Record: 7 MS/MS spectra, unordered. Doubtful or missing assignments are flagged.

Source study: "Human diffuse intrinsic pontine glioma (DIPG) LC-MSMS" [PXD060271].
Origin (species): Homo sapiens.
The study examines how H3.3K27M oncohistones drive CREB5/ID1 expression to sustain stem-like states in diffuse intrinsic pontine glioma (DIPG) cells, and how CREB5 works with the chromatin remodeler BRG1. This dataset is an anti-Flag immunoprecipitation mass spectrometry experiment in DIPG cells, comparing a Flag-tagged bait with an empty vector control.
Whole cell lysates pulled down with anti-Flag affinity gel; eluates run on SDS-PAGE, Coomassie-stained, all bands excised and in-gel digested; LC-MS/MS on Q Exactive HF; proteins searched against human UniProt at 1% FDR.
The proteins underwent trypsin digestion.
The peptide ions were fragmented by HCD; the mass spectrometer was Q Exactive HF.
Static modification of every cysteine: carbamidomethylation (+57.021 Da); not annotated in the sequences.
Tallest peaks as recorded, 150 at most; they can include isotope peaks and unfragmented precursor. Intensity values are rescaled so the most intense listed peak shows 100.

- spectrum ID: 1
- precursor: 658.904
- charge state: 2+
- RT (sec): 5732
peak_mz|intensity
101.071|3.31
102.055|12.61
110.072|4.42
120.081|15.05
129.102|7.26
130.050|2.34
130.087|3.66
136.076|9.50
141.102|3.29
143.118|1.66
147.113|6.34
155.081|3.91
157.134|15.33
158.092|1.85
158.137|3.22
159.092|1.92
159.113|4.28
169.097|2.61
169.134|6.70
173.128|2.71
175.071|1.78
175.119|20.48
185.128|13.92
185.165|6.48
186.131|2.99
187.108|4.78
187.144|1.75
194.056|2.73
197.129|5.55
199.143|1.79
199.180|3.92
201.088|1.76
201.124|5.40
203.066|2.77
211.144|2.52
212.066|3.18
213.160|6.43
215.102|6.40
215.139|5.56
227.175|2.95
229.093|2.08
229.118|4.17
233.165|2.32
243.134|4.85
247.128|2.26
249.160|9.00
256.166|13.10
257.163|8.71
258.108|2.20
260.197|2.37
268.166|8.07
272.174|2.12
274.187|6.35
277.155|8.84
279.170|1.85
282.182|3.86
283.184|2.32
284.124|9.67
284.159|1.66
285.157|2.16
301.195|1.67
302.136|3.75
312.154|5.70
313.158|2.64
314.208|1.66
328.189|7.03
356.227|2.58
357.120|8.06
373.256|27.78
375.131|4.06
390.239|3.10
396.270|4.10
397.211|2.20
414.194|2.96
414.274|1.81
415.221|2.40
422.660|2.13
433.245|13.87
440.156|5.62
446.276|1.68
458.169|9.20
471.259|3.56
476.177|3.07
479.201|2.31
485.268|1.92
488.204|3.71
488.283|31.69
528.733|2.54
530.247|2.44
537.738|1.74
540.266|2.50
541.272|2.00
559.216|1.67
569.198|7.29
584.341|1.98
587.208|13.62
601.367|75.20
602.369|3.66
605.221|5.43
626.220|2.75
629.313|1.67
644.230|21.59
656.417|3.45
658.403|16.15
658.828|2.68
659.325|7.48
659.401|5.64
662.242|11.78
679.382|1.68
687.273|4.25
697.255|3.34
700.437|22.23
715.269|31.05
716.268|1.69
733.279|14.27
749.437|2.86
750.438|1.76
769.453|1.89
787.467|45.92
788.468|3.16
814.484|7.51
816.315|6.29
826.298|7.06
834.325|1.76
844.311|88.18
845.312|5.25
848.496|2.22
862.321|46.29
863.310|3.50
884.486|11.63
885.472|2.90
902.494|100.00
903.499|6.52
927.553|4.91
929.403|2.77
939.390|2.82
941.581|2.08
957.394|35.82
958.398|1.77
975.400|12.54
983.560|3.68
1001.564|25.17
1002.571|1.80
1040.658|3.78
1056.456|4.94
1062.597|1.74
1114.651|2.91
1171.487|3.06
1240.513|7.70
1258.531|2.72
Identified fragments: y1 +K (147.113), y2 +I (260.197), y3 +W (446.276), y5 +PL (656.417), y7 +SA (814.484), y9 +LI (1040.658), b2 +YL (277.155), b3 +L (390.239), y1-H2O (129.102), y1-NH3 (130.087), a2 (249.160), Y immonium (136.076), W immonium (159.092)
Proposed peptides:
* YLLISAPLWIK, 90%
Modifications: none
Monoisotopic mass: 1315.7904 Da
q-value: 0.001
Precursor neutral mass: 1315.793 Da

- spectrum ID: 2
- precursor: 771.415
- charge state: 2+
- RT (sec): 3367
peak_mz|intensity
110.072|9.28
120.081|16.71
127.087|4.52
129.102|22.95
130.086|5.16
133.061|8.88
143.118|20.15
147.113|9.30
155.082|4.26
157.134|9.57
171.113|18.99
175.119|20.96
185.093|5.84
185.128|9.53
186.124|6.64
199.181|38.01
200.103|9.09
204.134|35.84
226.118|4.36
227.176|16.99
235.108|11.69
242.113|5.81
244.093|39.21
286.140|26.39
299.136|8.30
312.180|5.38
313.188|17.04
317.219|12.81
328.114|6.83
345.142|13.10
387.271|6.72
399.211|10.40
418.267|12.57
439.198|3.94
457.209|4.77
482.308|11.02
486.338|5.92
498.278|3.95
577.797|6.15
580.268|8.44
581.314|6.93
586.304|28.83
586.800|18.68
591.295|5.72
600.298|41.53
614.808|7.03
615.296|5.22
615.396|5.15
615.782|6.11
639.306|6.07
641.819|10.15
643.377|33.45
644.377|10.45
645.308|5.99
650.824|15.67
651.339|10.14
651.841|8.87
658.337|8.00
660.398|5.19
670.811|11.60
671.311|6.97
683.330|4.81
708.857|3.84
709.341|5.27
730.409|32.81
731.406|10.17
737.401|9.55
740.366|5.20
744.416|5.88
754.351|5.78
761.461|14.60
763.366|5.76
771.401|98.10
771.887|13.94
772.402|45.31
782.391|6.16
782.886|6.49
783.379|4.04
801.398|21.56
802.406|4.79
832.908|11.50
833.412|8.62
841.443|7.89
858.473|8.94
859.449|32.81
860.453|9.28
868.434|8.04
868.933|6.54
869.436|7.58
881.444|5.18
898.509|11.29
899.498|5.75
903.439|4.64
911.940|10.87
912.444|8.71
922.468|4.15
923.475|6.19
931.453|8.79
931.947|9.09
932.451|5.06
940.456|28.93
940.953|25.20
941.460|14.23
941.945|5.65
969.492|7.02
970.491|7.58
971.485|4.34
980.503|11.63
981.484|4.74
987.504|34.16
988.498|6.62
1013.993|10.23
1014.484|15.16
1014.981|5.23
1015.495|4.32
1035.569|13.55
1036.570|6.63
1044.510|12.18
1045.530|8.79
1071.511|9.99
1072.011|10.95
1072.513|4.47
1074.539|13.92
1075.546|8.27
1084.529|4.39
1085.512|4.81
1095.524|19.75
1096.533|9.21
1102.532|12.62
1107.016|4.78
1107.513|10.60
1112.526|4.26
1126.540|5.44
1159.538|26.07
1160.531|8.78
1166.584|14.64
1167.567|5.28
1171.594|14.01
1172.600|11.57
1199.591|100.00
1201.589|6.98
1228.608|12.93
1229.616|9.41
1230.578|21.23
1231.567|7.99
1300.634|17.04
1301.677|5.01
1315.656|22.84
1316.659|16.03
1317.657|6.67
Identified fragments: y1 +K (147.113), y2 +G (204.134), y3 +L (317.219), y4 +T (418.267), y6 +PQ (643.377), y7 +S (730.409), y8 +E (859.449), y9 +Q (987.504), y10 +S (1074.539), y11 +P (1171.594), y11(2+) (586.304), y12 +G (1228.608), y12(2+) (614.808), y13 +S (1315.656), y13(2+) (658.337), b2 +LL (227.176), y1-H2O (129.102), y1-NH3 (130.086), y2-H2O (186.124), y8-H2O (841.443), y9-H2O (969.492), y9-NH3 (970.491), y11-NH3(2+) (577.797), b9-H2O (881.444), b11-NH3 (1107.513), a2 (199.181), int SGP (242.113), int SQE (345.142), y11(2+) M+1 (586.800), y6 M+1 (644.377), y7 M+1 (731.406), y8 M+1 (860.453), y10 M+1 (1075.546), y11 M+1 (1172.600), y12 M+1 (1229.616), y13 M+1 (1316.659), y13 M+2 (1317.657)
Proposed peptides:
* LLSGPSQESPQTLGK, 99%
Modifications: none
Monoisotopic mass: 1540.8097 Da
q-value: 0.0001
Precursor neutral mass: 1540.815 Da

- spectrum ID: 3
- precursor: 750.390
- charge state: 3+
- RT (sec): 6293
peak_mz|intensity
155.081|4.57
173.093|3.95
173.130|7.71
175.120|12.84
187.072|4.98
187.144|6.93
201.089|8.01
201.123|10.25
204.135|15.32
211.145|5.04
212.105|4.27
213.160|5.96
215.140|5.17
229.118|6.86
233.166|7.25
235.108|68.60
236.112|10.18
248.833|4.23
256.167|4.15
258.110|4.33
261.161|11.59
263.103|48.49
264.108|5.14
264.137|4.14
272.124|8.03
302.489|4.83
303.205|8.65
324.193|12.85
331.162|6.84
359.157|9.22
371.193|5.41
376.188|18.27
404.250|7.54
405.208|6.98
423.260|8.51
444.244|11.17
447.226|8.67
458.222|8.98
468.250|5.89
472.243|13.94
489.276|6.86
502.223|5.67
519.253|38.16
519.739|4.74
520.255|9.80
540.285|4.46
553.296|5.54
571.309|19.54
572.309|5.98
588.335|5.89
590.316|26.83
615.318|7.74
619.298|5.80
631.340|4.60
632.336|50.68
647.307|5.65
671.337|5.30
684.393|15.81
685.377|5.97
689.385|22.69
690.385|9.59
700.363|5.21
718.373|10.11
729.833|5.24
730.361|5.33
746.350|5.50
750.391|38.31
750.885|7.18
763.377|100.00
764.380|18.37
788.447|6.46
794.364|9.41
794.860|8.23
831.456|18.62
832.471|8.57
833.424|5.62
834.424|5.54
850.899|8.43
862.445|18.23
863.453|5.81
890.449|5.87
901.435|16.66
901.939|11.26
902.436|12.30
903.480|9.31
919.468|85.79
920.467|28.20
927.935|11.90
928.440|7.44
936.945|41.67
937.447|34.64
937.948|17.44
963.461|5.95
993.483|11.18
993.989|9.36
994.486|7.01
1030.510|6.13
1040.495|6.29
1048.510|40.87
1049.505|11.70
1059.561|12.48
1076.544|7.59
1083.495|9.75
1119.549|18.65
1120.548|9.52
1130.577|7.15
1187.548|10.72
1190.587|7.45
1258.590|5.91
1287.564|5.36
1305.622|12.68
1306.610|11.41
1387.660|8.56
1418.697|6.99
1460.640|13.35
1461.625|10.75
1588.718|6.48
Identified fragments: y1 +R (175.120), y3 +TE (405.208), y4 +N (519.253), y5 +L (632.336), y6 +M (763.377), y7 +V (862.445), y8 +G (919.468), y9 +E (1048.510), y10 +A (1119.549), y11 +A (1190.587), y12 +D (1305.622), y13 +I (1418.697), b2 +IS (201.123), b5 +DGV (472.243), b6 +V (571.309), b7 +L (684.393), b8 +F (831.456), y4-NH3 (502.223), y6-NH3 (746.350), b6-H2O (553.296), a2 (173.130), a5 (444.244), precursor(3+) (750.391), int AE-CO (173.093), int DA (187.072), int AE (201.089), int VL (213.160), int ID (229.118), int LF-CO (233.166), int GVV (256.167), int DAA (258.110), int LF (261.161), int DGV (272.124), int SDGV (359.157), int DGVV (371.193), int FID (376.188), int FIDA (447.226), int LNTE (458.222), y4 M+1 (520.255), b6 M+1 (572.309), y6 M+1 (764.380), y7 M+1 (863.453), y8 M+1 (920.467), y9 M+1 (1049.505), y10 M+1 (1120.548)
Proposed peptides:
* ISDGVVLFIDAAEGVMLNTER, 99%
Modifications: none
Monoisotopic mass: 2248.1409 Da
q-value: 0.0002
Precursor neutral mass: 2248.148 Da

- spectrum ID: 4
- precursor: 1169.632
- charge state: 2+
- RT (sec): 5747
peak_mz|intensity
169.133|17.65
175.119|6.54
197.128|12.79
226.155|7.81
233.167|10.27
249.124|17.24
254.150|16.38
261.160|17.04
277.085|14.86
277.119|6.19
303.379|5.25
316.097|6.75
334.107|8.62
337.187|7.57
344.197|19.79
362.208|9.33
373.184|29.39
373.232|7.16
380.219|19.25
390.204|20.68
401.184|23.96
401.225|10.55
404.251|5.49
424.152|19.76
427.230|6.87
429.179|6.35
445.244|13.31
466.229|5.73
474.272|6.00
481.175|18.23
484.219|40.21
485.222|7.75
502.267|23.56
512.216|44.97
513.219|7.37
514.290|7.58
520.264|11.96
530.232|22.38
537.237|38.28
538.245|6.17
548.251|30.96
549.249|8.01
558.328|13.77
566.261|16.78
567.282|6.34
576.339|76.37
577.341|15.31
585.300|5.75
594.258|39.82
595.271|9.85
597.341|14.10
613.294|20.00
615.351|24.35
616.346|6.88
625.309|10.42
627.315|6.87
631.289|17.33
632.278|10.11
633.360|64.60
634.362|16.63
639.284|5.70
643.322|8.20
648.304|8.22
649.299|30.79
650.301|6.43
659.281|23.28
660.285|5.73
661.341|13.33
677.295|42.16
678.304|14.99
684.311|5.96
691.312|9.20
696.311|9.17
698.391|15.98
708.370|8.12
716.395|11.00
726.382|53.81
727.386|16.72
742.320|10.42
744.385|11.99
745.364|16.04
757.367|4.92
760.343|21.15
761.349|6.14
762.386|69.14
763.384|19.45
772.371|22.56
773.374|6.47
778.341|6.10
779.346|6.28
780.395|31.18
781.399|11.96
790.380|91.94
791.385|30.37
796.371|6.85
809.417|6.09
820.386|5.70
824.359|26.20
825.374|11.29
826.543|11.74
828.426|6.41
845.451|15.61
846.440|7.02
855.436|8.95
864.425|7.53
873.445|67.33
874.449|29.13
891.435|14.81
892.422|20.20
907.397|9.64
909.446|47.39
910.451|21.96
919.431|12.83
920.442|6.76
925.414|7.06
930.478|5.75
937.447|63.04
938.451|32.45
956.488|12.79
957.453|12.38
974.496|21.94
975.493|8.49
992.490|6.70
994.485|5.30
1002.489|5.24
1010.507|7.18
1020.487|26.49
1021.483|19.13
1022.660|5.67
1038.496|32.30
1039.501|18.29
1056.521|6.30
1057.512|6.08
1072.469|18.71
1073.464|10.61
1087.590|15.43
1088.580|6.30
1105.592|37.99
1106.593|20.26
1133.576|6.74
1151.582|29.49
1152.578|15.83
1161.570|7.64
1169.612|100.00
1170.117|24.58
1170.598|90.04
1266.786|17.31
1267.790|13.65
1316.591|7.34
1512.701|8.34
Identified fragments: y4 (404.251), y8 (826.543), y10 +PV (1022.660), y12 +PF (1266.786), b8 (957.453), b9 +D (1072.469), b11 +PF (1316.591), b13 +PV (1512.701), b14-H2O(2+) (796.371), b9 M+1 (1073.464), y12 M+1 (1267.790)
Proposed peptides:
* DHPDHELIDPFPVPLVIIGSK, 60%
Precursor neutral mass: 2337.249 Da

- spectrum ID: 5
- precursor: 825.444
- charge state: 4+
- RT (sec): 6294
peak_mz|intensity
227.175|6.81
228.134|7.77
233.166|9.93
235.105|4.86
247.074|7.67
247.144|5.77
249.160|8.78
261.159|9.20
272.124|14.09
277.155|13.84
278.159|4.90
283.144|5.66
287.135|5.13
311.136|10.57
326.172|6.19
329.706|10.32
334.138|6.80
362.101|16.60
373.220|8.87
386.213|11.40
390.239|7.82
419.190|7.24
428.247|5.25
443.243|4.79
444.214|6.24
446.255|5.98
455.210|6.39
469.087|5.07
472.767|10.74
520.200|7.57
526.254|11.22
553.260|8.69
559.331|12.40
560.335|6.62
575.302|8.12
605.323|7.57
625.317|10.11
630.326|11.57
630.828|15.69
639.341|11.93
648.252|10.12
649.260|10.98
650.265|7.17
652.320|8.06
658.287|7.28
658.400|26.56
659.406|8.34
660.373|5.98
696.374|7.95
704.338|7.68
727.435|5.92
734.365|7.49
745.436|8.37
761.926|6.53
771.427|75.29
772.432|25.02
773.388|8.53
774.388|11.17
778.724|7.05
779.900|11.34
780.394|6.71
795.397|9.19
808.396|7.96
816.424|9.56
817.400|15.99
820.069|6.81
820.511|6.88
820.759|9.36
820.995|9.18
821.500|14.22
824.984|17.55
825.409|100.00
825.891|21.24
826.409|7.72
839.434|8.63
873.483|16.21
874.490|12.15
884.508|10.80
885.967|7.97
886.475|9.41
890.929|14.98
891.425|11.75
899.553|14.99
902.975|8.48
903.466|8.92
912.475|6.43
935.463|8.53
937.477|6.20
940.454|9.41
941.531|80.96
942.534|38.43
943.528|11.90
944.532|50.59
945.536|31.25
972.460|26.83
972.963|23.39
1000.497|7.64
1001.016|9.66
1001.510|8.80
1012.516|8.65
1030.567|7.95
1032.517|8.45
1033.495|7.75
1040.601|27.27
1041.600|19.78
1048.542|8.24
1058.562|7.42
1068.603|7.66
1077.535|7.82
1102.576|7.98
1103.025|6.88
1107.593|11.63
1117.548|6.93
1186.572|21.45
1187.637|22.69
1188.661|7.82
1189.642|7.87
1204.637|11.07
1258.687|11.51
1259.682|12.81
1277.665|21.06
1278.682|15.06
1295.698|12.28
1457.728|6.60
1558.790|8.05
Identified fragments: y5 (575.302), y7 +PV (771.427), y7(2+) (386.213), y8 +L (884.508), y9 +G (941.531), y10 +V (1040.601), y12 +AF (1258.687), y24(2+) (1277.665), b4 (446.255), b5 +L (559.331), b6 +V (658.400), b6(2+) (329.706), b7 +S (745.436), b7(2+) (373.220), b8 +Q (873.483), b9 +A (944.532), b9(2+) (472.767), b10 +Y (1107.593), b12 +TS (1295.698), y18-NH3(2+) (937.477), y23-H2O(2+) (1204.637), b4-H2O (428.247), b7-H2O (727.435), b12-H2O(2+) (639.341), b13-NH3(2+) (696.374), b17-H2O(2+) (902.975), b19-NH3(2+) (1012.516), int II (227.175), int AY (235.105), int FV (247.144), int SQA (287.135), int PVE (326.172), int DFA (334.138), int PVEE (455.210), int PVEEA (526.254), int PVEEAV (625.317), b5 M+1 (560.335), b6 M+1 (659.406), y7 M+1 (772.432), b8 M+1 (874.490), y9 M+1 (942.534), b9 M+1 (945.536), y10 M+1 (1041.600), y12 M+1 (1259.682)
Proposed peptides:
* RAFALVSQAYTSIIADDFAAFVGLPVEEAVK, 90%
Modifications: none
Monoisotopic mass: 3297.7285 Da
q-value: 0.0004
Precursor neutral mass: 3297.747 Da

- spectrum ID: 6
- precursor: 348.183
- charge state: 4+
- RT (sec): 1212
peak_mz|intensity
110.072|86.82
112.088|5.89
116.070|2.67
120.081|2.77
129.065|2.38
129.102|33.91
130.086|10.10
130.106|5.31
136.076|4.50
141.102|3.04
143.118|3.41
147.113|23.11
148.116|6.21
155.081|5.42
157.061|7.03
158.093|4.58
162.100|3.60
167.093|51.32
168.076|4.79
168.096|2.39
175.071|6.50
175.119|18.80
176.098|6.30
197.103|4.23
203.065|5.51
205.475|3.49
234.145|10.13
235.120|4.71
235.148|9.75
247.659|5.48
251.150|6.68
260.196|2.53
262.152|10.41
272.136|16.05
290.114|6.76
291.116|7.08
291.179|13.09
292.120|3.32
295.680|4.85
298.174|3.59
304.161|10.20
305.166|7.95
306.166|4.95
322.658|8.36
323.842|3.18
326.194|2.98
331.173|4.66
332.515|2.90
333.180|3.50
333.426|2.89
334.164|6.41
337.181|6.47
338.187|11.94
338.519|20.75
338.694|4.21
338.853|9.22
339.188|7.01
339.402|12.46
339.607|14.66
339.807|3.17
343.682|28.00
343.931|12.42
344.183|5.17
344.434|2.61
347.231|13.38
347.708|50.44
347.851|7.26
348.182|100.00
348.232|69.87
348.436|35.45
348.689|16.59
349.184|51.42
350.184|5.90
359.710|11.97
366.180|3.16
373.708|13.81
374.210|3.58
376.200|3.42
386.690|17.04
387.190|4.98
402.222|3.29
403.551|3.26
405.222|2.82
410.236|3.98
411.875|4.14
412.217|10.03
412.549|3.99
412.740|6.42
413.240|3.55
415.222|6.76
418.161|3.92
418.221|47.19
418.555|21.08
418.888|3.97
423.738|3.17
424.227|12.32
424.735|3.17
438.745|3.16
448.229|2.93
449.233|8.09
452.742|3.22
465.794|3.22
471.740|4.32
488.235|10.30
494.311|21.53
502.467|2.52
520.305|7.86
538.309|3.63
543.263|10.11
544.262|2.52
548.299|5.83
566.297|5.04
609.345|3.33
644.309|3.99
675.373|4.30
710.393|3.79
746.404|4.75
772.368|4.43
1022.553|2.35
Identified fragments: y2 +KL (260.196), y7 (675.373), y7(2+) (338.187), y8 +A (746.404), y8(2+) (373.708), b5 (644.309), b7 +AG (772.368), precursor-H2O(4+) (343.682), precursor-NH3(4+) (343.931), precursor(4+) (348.182), precursor-NH3(4+) M+1 (344.183), precursor-NH3(4+) M+2 (344.434), precursor(4+) M+1 (348.436), precursor(4+) M+2 (348.689), y8(2+) M+1 (374.210)
Proposed peptides:
* EWQSLAGSPSSKL, 85%
Modifications: none
Monoisotopic mass: 1388.6936 Da
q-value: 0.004
Precursor neutral mass: 1388.703 Da

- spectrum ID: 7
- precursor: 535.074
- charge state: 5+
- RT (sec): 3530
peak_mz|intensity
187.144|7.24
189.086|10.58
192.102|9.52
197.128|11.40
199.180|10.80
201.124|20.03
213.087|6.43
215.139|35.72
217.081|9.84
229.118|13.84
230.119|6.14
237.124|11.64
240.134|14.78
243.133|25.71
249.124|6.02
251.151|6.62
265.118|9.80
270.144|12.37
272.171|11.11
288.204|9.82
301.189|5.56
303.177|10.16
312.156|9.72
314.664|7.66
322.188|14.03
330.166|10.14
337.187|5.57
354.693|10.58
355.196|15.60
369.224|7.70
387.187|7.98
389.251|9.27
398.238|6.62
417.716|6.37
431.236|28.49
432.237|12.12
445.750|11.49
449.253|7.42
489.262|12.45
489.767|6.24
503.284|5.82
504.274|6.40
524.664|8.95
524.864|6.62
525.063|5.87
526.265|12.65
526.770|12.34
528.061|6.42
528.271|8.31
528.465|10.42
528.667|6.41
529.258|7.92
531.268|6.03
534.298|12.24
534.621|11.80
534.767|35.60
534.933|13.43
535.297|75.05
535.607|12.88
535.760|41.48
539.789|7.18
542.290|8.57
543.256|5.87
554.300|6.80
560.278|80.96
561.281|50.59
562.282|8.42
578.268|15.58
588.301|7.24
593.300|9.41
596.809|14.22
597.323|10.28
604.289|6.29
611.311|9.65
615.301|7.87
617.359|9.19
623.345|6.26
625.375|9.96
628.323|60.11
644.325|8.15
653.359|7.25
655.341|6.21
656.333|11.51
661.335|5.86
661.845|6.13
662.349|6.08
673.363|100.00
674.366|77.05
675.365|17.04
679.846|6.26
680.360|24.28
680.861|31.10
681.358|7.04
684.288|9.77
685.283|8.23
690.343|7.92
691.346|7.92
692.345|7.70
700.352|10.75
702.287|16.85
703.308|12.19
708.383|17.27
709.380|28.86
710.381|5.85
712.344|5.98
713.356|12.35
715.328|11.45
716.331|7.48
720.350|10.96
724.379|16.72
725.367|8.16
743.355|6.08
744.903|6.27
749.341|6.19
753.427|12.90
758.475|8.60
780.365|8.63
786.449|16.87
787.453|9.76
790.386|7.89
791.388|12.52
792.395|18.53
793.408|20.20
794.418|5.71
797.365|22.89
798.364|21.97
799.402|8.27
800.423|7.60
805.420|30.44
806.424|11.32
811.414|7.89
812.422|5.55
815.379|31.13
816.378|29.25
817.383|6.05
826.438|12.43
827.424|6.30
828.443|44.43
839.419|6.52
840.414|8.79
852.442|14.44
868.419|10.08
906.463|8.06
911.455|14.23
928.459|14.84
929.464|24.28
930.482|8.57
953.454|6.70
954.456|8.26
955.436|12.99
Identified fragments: y2 +LR (288.204), y3 +T (389.251), y5 +VH (625.375), y6 +Q (753.427), y7(2+) +H (445.750), y8(2+) +S (489.262), y9(2+) +T (539.789), y10(2+) +N (596.809), y11(2+) +E (661.335), y13(3+) +TY (529.258), b3 +EKE (387.187), y9-NH3(2+) (531.268), y10-NH3(2+) (588.301), b2-H2O (240.134), b5-H2O (611.311), b7-H2O (811.414), y8(2+) M+1 (489.767), b7-H2O M+1 (812.422)
Proposed peptides:
* EKELESIKETYENTSHQVHTLR, 90%
Modifications: none
Monoisotopic mass: 2670.3249 Da
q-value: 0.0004
Precursor neutral mass: 2670.334 Da